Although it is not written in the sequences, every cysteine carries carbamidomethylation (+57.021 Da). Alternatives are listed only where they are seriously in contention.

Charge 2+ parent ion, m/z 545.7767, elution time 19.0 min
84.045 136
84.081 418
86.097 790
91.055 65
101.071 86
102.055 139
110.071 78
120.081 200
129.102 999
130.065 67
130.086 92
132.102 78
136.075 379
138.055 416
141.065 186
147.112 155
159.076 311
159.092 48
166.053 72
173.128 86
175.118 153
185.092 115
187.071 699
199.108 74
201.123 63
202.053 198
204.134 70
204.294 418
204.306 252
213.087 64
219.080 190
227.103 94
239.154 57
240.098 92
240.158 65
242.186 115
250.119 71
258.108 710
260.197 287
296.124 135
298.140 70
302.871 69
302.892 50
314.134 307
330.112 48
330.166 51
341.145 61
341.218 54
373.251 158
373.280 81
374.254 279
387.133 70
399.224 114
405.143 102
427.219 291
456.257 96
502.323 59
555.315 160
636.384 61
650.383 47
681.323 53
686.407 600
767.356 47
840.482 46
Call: GEAM(ox)PSELKL, 99%
Mods: oxidation on M4
Elemental formula: C46H79N11O17S
Monoisotopic mass: 1089.5376 Da
Explained intensity: 49%
Bonds covered: 7 of 9
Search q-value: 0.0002
From protein: Glyoxylate reductase/hydroxypyruvate reductase (Grhpr, Q91Z53)
Observed mass: 1089.539 Da
Order not shown by the fragments: G1-E2, P5-S6
Peak identities:
Imm-E-H2O	84.05
Imm-K-NH3	84.08
Imm-L/I	86.10
Imm-E	102.06
y1	132.10
a2	159.08
b2	187.07
b3-H2O	240.10
y2-H2O	242.19
b3	258.11
y2	260.20
internal PSE-H2O	296.12
internal PSE	314.13
internal SEL	330.17
b4-CH4SO	341.15
y3	373.28
b4-H2O	387.13
b4	405.14
internal PSEL	427.22
y4	502.32
internal PSELK	555.32
y6	686.41
b8-CH4SO	767.36
y8-CH4SO	840.48

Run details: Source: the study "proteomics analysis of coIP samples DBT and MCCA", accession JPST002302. In terms of species, the sample is from Mus musculus. Recorded for this sample: genotype: wild type; treatment: IgG control pull-down. The proteins underwent trypsin digestion. MS2 spectra: HCD, acquired on Q Exactive.